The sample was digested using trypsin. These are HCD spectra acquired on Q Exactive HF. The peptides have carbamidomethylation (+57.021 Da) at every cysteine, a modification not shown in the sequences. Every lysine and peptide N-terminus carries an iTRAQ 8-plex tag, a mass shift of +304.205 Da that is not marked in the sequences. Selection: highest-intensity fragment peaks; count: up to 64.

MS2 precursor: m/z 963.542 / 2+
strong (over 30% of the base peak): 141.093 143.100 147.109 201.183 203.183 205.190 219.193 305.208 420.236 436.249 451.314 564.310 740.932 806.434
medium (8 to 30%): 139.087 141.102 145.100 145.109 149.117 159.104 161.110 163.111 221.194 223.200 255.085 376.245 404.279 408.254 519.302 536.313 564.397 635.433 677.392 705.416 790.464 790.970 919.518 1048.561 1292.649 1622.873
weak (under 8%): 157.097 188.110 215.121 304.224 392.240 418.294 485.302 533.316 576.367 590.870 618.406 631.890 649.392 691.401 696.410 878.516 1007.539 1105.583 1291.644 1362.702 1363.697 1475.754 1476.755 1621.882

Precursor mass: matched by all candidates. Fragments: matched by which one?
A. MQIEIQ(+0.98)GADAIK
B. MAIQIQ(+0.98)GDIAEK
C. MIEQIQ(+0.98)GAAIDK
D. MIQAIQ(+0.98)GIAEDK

Candidate A: MQIEIQ(+0.98)GADAIK.

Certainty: 99%
Assignments: cleaved tag (305.21), a1 (408.25), b1 (436.25), y1 (451.31), a2 (536.31), b2 (564.31), y2 (564.40), y3-NH3 (618.41), y3 (635.43), a3 (649.39), b3 (677.39), b4 (806.43), y6 (878.52), b5 (919.52), b6 (1048.56), b7 (1105.58), b9 (1291.64), b9 isotope (1292.65), b10 (1362.70), b10 isotope (1363.70), b11 (1475.75), b11 isotope (1476.76)